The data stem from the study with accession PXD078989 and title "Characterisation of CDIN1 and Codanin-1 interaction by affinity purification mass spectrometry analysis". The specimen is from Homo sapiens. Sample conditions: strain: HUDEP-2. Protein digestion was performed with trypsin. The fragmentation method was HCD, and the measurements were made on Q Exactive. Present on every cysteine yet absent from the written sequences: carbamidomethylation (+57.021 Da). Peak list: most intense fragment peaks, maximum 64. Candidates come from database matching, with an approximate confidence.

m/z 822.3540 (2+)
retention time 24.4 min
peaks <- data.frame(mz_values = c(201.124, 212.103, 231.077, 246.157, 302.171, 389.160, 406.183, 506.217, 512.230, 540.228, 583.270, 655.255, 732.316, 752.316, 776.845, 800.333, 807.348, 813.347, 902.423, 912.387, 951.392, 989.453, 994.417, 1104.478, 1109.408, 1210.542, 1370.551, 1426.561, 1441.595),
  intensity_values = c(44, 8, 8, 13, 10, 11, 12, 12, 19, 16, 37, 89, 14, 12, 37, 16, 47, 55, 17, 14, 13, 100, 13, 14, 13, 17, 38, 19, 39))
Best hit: SLTSEDSAVYYCAR plus a sodium ion in place of a proton (+21.982 Da), site not determined
Estimated confidence: fairly confident, 90%
Measured neutral mass: 1642.693 Da
Marked peaks:
mz,ion
201.12,b2
246.16,y2
302.17,b3
389.16,y3-NH3
406.18,y3
512.23,a5
540.23,b5
655.26,b6
732.32,y5
813.35,parent-H2O^2
902.42,y7
912.39,b9
989.45,y8
1104.48,y9
1426.56,y12-NH3